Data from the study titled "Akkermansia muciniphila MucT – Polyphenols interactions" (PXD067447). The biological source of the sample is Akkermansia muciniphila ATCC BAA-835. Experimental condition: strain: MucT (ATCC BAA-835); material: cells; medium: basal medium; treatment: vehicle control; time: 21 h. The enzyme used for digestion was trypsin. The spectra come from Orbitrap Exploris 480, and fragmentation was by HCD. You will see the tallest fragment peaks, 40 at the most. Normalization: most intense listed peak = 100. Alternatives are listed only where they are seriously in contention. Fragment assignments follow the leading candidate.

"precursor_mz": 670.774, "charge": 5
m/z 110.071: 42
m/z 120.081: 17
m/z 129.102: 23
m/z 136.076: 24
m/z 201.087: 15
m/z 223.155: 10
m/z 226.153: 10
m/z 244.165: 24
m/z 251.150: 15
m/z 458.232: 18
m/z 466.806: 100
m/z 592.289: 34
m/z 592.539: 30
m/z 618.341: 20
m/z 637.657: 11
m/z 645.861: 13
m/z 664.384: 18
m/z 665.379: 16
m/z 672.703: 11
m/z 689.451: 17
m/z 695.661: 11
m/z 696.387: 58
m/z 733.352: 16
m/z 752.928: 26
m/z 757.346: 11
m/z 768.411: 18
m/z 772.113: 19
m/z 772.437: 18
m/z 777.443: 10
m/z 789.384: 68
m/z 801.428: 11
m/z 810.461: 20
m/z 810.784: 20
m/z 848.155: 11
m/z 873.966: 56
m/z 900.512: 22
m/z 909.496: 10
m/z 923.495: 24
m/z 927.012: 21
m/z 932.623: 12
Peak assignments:
244.165	y(2) +PK
466.806	y(8)++
645.861	y(11)++ +QDD
696.387	y(12)++ +T
752.928	y(13)++ +L
768.411	b(13)++
873.966	b(15)++ +PN
923.495	b(16)++ +V
129.102	y(1)-H2O
226.153	y(2)-H2O
689.451	internal PRPLPK
136.076	imm. Y
Hits:
- VSLEKLSLYMRQSPNVLTQDDPRPLPKPK (confidence 90%)
Modifications: none
Elemental formula: C149H249N41O44S
Calculated mass: 3348.8228 Da
Matched intensity: 42%
Organism: Akkermansia muciniphila
Observed mass: 3348.834 Da
Order taken from the database: V1-S13, P14-N15, Q19-D21, P22-K27, P28-K29